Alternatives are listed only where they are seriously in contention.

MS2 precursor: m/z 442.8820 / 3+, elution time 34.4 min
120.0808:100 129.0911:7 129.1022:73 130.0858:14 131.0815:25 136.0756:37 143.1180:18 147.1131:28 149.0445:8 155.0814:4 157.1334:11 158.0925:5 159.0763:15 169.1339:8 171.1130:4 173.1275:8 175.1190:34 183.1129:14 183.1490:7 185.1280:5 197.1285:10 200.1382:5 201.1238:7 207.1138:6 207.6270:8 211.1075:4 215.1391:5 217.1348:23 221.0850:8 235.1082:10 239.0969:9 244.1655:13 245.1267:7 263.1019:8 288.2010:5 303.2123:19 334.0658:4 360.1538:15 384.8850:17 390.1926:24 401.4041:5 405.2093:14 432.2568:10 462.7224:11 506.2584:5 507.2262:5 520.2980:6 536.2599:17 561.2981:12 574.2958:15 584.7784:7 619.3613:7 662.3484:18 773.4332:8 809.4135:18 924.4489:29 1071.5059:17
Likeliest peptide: GTPFDFTEEKR
Certainty: 99%
Modified residues: none | Formula: C59H87N15O20 | Theoretical neutral mass: 1325.6252 Da | Explained intensity: 54% | Backbone bonds with an ion: 9 of 10 | Measured neutral mass: 1325.624 Da | Residues the ladder does not order: G1-T2
Peak assignments:
ion	m/z
imm F	120.0808
a2	131.0815
y1-NH3	158.0925
b2	159.0763
y1	175.1190
y3-H2O++	207.6270
internal PF-CO	217.1348
internal FD-CO	235.1082
internal PF	245.1267
internal FD	263.1019
y2	303.2123
internal PFD	360.1538
y9+++	390.1926
y6++	405.2093
y3	432.2568
y7++	462.7224
internal PFDF	507.2262
y8++	536.2599
y4	561.2981
y9++	584.7784
y5	662.3484
y6	809.4135
y7	924.4489
y8	1071.5059

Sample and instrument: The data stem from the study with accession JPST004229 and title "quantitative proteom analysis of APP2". The sample was taken from Arabidopsis thaliana. Peptides were produced with trypsin as the protease. Note that the data were acquired on Orbitrap Exploris 480 with HCD fragmentation.